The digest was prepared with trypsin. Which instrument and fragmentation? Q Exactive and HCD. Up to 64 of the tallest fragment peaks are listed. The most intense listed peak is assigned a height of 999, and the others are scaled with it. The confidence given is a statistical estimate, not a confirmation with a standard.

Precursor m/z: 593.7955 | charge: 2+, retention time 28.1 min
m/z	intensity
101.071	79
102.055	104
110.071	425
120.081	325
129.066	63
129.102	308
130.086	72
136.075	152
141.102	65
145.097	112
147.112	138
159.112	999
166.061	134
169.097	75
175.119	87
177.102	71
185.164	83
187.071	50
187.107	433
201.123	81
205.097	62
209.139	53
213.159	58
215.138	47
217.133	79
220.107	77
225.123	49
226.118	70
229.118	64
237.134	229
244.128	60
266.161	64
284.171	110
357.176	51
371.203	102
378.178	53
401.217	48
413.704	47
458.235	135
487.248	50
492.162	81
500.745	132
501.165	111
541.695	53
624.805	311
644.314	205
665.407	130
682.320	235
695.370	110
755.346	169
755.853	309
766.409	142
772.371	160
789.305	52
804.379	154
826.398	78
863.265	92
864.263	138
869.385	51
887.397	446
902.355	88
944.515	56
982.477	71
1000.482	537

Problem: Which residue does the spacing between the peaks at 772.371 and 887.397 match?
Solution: The gap is 115.026, which matches aspartate (D), residue mass 115.027.

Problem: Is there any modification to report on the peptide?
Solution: No, none to report.

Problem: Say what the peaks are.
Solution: immonium Q = 101.071, immonium H = 110.071, y1-H2O = 129.102, y1-NH3 = 130.086, y1 = 147.112, a2 = 159.112, b2-H2O = 169.097, internal-VL-CO = 185.164, b2 = 187.107, internal-LD-CO = 201.123, internal-VL = 213.159, internal-LD = 229.118, y2-H2O = 266.161, y2 = 284.171, internal-LDQ = 357.176, y3 = 371.203, y6-NH3++ = 378.178, y4 = 458.235, y8++ = 500.745, y5 = 644.314, y6-NH3 = 755.346, y6 = 772.371, y7-H2O = 869.385, y7 = 887.397, y8-H2O = 982.477, y8 = 1000.482

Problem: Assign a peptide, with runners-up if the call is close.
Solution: SVLDQWSSHK
Certainty: 99%

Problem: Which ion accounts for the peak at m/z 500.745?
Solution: Ion: y8++. m/z: 500.745. Corresponds to the last 8 residues (LDQWSSHK), charge 2+.

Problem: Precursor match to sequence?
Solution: The deviation from the calculated m/z of 593.7962 is -1.2 ppm.